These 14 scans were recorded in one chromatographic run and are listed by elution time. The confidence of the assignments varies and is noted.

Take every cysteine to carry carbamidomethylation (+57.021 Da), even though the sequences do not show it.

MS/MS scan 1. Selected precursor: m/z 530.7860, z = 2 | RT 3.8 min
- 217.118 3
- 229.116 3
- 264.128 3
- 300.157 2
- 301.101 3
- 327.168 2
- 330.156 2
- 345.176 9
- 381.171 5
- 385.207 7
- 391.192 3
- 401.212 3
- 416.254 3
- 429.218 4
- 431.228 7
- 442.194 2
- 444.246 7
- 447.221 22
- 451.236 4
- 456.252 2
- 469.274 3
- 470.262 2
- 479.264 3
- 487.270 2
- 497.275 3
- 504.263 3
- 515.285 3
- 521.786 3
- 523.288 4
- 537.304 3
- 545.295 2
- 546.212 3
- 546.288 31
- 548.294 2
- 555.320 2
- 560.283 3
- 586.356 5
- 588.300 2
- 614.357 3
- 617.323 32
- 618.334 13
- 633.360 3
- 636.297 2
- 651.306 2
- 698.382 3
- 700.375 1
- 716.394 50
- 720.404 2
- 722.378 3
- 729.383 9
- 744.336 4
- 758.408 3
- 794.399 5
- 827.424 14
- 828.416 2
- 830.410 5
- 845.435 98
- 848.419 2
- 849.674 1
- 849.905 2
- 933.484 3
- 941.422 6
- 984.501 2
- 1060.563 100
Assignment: SKEVAVN[+0.9840]GQK - high, 98%
Intensity explained: 75%; Measured neutral mass: 1059.557 Da
Fragment matches: 300.16 [internal-EVA] | 327.17 [b3-H2O+] | 345.18 [b3+] | 385.21 [internal-VAVN[+0.9840]] | 416.25 [a4+] | 444.25 [b4+] | 447.22 [y4+] | 487.27 [y9++] | 497.28 [b5-H2O+] | 515.29 [b5+] | 521.79 [precursor-H2O++] | 546.29 [y5+] | 586.36 [a6+] | 614.36 [b6+] | 617.32 [y6+] | 716.39 [y7+] | 729.38 [b7+] | 827.42 [y8-H2O+] | 828.42 [y8-NH3+] | 845.44 [y8+] | 1060.56 [precursor+]

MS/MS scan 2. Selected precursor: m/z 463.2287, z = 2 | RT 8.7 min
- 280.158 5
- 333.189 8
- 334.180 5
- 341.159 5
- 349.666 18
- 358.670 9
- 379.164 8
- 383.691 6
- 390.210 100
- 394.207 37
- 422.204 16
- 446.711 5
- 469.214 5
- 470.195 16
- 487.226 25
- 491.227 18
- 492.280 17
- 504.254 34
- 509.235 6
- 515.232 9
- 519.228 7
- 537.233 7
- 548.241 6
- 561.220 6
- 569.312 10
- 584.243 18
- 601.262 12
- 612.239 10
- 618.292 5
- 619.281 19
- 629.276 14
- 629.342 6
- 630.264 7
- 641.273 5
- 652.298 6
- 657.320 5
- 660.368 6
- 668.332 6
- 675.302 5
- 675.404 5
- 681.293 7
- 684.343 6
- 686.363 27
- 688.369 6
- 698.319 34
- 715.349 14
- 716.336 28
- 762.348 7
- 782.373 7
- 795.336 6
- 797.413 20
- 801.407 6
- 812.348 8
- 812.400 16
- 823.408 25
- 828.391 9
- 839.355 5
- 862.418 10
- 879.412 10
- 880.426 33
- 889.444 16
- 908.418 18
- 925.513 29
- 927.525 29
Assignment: unidentified
Measured neutral mass: 924.443 Da

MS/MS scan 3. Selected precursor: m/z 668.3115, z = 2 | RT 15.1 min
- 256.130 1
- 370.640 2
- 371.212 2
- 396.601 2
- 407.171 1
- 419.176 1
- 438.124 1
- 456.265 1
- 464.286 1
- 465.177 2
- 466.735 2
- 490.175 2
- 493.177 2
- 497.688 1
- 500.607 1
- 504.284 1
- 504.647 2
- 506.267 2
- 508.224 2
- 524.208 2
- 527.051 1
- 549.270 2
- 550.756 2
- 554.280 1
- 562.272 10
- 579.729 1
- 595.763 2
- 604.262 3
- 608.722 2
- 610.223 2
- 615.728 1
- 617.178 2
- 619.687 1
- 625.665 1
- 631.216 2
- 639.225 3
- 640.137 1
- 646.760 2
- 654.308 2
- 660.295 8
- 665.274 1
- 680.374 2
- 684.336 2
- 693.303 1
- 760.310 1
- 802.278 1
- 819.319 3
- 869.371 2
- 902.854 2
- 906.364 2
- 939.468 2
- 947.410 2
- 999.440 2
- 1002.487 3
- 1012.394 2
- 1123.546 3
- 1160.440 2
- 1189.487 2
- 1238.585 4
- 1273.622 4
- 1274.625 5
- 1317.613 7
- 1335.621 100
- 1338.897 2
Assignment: PDANEEYKQNK - medium, 65%
Measured neutral mass: 1334.608 Da
Fragment matches: 256.13 [a3+] | 562.27 [y9++] | 639.23 [b6-NH3+] | 680.37 [y5+] | 802.28 [b7-NH3+] | 819.32 [b7+] | 947.41 [b8+] | 1123.55 [y9+] | 1238.59 [y10+] | 1335.62 [precursor+]

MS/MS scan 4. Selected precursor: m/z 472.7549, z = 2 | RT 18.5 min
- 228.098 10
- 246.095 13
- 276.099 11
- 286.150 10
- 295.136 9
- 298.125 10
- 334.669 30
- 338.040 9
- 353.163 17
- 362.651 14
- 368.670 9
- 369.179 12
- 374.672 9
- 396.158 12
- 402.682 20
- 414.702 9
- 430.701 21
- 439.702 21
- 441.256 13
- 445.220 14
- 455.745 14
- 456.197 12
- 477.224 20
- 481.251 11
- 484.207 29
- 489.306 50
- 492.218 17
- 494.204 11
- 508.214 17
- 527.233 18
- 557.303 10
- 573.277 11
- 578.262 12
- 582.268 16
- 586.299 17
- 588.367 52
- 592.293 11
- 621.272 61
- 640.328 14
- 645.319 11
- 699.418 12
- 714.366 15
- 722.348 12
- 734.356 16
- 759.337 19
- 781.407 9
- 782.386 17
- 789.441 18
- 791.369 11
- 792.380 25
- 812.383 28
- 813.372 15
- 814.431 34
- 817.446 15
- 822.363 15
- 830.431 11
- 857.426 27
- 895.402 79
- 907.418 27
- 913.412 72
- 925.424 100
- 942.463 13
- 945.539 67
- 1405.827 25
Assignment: S[-18.0106]ASEVSALAK - very low, 15%; SAS[-18.0106]EVSALAK - very low, 10%; SASE[-18.0106]VSALAK - very low, 10%
The fragments leave the site open.
Measured neutral mass: 943.495 Da
Fragment matches, taking the likeliest candidate: 228.10 [b3+] | 489.31 [y5+] | 588.37 [y6+]

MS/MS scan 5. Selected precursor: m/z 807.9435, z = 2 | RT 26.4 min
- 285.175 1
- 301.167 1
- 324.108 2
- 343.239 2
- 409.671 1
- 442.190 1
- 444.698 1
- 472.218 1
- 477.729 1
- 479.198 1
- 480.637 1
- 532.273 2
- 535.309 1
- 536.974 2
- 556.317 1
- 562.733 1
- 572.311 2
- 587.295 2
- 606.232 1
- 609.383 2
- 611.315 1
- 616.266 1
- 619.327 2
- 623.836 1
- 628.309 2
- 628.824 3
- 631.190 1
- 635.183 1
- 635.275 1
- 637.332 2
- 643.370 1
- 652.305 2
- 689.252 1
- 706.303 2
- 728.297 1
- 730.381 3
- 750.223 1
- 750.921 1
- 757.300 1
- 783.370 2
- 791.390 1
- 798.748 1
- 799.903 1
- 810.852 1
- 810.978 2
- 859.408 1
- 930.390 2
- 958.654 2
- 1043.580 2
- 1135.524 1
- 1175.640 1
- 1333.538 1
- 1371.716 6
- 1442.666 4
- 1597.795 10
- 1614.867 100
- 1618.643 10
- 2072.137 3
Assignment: KNESIGTETVNVVKP - medium, 80%
Measured neutral mass: 1613.872 Da
Fragment matches: 343.24 [y3+] | 442.19 [b4-NH3+] | 472.22 [b9-NH3++] | 572.31 [b5+] | 587.30 [b11++] | 611.32 [b6-H2O+] | 628.31 [b12-NH3++] | 730.38 [b7+] | 859.41 [b8+] | 1043.58 [y10+] | 1371.72 [b13+]

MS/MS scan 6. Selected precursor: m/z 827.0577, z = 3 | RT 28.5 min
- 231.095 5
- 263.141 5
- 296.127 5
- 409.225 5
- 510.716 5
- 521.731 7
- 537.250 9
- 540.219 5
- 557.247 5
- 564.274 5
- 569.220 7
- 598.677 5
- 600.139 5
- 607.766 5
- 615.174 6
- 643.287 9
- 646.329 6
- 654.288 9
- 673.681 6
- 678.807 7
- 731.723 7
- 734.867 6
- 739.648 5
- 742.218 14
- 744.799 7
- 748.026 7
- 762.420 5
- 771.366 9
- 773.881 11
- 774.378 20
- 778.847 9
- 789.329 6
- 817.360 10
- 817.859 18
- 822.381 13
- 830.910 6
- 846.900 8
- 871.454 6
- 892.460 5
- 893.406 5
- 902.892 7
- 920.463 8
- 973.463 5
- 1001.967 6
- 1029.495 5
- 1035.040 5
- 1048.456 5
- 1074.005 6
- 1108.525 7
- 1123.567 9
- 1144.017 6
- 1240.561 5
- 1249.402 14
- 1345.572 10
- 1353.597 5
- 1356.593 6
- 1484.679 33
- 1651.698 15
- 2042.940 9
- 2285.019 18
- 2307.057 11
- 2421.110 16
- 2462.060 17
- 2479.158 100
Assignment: no reliable match
Measured neutral mass: 2478.151 Da

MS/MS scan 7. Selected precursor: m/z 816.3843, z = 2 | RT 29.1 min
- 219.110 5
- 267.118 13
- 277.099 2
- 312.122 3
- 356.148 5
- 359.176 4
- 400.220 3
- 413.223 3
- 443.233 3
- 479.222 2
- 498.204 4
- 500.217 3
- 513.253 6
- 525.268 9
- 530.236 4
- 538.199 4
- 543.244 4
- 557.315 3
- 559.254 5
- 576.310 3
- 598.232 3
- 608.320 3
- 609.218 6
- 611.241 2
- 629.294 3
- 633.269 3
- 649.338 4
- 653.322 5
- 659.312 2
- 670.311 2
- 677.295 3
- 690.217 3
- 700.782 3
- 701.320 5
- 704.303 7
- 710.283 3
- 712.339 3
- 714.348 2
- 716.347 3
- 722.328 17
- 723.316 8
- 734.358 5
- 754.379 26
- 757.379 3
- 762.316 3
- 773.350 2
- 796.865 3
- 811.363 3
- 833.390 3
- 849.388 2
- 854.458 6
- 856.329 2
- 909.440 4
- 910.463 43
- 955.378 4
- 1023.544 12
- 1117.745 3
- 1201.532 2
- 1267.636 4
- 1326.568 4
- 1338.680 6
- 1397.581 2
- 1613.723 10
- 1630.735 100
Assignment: YMADQLGVTQAGYSK - medium, 70%
Measured neutral mass: 1630.754 Da
Fragment matches: 267.12 [a2+] | 277.10 [b2-H2O+] | 400.22 [internal-VTQA] | 525.27 [y5+] | 576.31 [y11++] | 653.32 [y6+] | 704.30 [b6-H2O+] | 722.33 [b6+] | 754.38 [y7+] | 762.32 [b7-NH3+] | 910.46 [y9+] | 1023.54 [y10+]

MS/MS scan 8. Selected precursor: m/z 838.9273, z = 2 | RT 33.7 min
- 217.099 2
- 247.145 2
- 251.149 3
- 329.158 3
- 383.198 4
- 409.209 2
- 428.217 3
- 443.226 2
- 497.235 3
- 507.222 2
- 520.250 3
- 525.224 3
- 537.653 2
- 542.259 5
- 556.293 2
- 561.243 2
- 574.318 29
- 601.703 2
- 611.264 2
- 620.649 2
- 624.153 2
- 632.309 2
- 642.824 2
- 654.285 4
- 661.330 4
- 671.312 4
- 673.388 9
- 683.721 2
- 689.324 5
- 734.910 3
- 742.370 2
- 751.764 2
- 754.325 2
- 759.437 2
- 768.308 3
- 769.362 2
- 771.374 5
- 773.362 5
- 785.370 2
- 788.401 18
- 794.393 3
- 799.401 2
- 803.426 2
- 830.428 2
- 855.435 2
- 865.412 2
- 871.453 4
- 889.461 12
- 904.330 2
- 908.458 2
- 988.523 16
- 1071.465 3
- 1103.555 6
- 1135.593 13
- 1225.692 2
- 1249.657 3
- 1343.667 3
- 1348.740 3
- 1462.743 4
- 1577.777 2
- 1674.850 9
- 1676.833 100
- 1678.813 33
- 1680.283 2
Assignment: VN[+0.9840]NVNFVTDVPTQTK - fairly high, 95%
Intensity explained: 38%; Measured neutral mass: 1675.840 Da
Fragment matches: 428.22 [b4+] | 525.22 [b5-NH3+] | 542.26 [b5+] | 574.32 [y5+] | 661.33 [a6+] | 671.31 [b6-H2O+] | 673.39 [y6+] | 689.32 [b6+] | 771.37 [b7-NH3+] | 788.40 [b7+] | 830.43 [precursor-NH3++] | 871.45 [y8-H2O+] | 889.46 [y8+] | 988.52 [y9+] | 1103.56 [b10+] | 1135.59 [y10+] | 1249.66 [y11+] | 1462.74 [y13+] | 1577.78 [y14+]

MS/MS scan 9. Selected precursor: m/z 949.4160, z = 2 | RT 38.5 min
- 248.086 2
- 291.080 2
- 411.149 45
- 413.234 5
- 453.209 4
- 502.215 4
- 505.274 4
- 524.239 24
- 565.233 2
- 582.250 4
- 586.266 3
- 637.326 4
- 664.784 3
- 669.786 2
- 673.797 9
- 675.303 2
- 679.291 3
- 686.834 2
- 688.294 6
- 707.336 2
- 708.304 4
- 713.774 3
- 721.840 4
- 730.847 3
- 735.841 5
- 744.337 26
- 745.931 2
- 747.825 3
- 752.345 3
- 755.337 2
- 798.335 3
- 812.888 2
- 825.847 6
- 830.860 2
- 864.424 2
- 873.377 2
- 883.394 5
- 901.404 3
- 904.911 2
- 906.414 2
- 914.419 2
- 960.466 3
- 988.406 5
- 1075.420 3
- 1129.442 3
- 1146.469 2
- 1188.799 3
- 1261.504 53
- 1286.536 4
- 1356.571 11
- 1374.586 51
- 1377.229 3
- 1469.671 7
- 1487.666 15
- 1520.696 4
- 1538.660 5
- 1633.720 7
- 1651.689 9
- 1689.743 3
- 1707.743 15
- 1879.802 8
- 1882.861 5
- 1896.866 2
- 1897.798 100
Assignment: LDHSEGSFDSADLIYGGD - high, 99%
Intensity explained: 73%; Measured neutral mass: 1896.817 Da; Termini: one end was not made by the enzyme
Fragment matches: 248.09 [y3+] | 411.15 [y4+] | 453.21 [b4+] | 524.24 [y5+] | 582.25 [b5+] | 637.33 [y6+] | 708.30 [b7-H2O+] | 744.34 [b14++] | 752.35 [y7+] | 873.38 [b8+] | 988.41 [b9+] | 1075.42 [b10+] | 1146.47 [b11+] | 1261.50 [b12+] | 1356.57 [b13-H2O+] | 1374.59 [b13+] | 1469.67 [b14-H2O+] | 1487.67 [b14+] | 1651.69 [y16-H2O+] | 1689.74 [b16-H2O+] | 1707.74 [b16+] | 1897.80 [precursor+]

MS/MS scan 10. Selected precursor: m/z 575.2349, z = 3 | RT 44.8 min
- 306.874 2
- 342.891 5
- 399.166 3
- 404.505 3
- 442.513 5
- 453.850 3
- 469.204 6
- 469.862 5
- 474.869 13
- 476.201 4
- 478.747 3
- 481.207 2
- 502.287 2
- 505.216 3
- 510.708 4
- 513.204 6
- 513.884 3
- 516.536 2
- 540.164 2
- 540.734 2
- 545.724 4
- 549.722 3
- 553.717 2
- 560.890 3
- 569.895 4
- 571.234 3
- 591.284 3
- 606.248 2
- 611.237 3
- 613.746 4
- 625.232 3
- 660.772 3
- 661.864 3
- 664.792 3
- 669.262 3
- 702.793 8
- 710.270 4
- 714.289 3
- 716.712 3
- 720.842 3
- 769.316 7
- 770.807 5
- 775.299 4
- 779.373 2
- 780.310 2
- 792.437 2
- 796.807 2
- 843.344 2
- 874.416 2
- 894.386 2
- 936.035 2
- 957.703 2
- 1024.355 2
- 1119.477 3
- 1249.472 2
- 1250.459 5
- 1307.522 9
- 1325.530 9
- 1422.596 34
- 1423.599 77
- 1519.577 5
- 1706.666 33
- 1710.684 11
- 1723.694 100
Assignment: WDPNMAPYIYMER, carrying a calcium ion in place of two protons (+37.947 Da) at an undetermined site - fairly high, 90%
Measured neutral mass: 1722.683 Da
Fragment matches: 399.17 [b3+] | 474.87 [y11+++] | 505.22 [y7++] | 513.20 [b4+] | 540.73 [y8++] | 606.25 [y9++] | 702.79 [y11-H2O++] | 769.32 [y12++] | 1307.52 [y10-H2O+] | 1325.53 [y10+] | 1422.60 [y11+] | 1519.58 [y12-H2O+] | 1723.69 [precursor+]

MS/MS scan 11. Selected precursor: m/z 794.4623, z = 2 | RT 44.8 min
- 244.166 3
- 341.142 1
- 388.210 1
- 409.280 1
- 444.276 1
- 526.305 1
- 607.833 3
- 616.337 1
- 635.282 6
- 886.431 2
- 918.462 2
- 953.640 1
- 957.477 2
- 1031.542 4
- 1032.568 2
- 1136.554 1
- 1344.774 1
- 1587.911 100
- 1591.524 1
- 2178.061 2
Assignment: ARYEN[+0.9840]GILLLSIPK - fairly high, 85%
Intensity explained: 90%; Measured neutral mass: 1586.910 Da
Fragment matches: 244.17 [y2+] | 444.28 [y4+] | 607.83 [b11-NH3++] | 616.34 [b11++] | 635.28 [b5+] | 918.46 [b8+] | 953.64 [y9+] | 1031.54 [b9+] | 1344.77 [b12+] | 1587.91 [precursor+]

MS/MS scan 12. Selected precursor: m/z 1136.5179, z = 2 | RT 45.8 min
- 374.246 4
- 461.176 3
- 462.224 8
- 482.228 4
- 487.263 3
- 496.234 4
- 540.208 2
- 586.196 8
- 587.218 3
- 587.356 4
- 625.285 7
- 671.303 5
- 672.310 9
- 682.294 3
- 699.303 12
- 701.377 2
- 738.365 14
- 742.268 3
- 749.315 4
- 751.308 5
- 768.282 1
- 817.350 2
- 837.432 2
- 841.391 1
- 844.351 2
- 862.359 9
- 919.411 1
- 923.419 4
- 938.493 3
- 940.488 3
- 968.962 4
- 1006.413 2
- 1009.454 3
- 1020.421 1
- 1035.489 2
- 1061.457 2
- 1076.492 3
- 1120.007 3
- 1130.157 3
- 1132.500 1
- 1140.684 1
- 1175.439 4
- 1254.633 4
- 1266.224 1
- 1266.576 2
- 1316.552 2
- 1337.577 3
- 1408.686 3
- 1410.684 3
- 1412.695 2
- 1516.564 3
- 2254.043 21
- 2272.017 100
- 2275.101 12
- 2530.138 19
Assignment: N[+0.9840]GYSYIYGTGDAATVLYAEDK - fairly high, 85%
Intensity explained: 22%; Measured neutral mass: 2271.021 Da
Fragment matches: 462.22 [y4+] | 625.29 [y5+] | 671.30 [a6+] | 699.30 [b6+] | 738.37 [y6+] | 837.43 [y7+] | 844.35 [b7-H2O+] | 862.36 [b7+] | 938.49 [y8+] | 968.96 [y18++] | 1020.42 [b9+] | 1175.44 [b11-NH3+] | 1316.55 [b13-H2O+] | 1410.68 [y14+]

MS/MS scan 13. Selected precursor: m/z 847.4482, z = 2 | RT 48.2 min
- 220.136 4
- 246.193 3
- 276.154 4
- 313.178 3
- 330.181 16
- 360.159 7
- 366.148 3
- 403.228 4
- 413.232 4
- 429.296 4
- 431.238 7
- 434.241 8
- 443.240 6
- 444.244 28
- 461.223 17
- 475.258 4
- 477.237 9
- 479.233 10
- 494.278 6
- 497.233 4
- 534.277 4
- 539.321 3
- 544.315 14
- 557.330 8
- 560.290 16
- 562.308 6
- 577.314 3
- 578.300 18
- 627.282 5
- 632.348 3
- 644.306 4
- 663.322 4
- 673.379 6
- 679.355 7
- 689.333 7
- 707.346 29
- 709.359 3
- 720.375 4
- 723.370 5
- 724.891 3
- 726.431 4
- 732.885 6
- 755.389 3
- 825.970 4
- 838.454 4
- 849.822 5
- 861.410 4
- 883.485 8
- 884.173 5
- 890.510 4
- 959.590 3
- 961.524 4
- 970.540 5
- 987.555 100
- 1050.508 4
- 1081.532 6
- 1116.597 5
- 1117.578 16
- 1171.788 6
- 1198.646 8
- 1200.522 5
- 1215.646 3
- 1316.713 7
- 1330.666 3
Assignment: MVFTVEPGIYIPAEK - high, 99%
Intensity explained: 59%; Measured neutral mass: 1692.882 Da; Termini: one end was not made by the enzyme
Fragment matches: 276.15 [y2+] | 444.24 [y4+] | 461.22 [b4-H2O+] | 477.24 [internal-FTVE] | 479.23 [b4+] | 494.28 [y9++] | 539.32 [y5-H2O+] | 544.32 [internal-PGIYI] | 557.33 [y5+] | 560.29 [b5-H2O+] | 578.30 [b5+] | 689.33 [b6-H2O+] | 707.35 [b6+] | 838.45 [precursor-H2O++] | 861.41 [b8+] | 890.51 [y8+] | 970.54 [y9-NH3+] | 987.56 [y9+] | 1116.60 [y10+] | 1198.65 [y11-NH3+] | 1215.65 [y11+] | 1316.71 [y12+]

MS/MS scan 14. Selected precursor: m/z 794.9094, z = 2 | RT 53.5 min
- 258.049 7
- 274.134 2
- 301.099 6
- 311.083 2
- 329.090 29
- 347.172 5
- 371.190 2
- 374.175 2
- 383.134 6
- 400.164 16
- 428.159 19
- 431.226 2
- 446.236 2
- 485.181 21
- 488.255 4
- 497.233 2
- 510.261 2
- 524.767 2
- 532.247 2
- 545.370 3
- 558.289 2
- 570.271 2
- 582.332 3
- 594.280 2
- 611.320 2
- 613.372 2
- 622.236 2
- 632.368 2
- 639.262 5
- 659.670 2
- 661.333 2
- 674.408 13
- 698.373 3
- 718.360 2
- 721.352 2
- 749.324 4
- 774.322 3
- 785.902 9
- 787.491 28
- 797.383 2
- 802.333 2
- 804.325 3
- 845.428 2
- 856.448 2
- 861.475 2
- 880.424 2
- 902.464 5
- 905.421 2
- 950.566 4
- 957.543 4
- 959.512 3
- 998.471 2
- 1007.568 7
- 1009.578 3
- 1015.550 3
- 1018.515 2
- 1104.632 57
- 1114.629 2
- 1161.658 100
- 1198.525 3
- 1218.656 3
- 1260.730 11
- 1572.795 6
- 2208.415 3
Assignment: CN[-17.0265]AVGPGYIETALLK - medium, 75%
Measured neutral mass: 1587.804 Da
Fragment matches: 301.10 [a3+] | 311.08 [b3-H2O+] | 329.09 [b3+] | 400.16 [a4+] | 428.16 [b4+] | 485.18 [b5+] | 545.37 [y5+] | 622.24 [b7-NH3+] | 639.26 [b7+] | 674.41 [y6+] | 774.32 [a8+] | 785.90 [precursor-H2O++] | 787.49 [y7+] | 802.33 [b8+] | 950.57 [y8+] | 1007.57 [y9+] | 1104.63 [y10+] | 1161.66 [y11+] | 1198.53 [b12-H2O+] | 1260.73 [y12+]

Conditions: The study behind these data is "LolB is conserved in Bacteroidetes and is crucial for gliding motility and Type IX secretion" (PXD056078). Taxon: Flavobacterium johnsoniae. The digestion used trypsin. The instrument used was timsTOF Pro.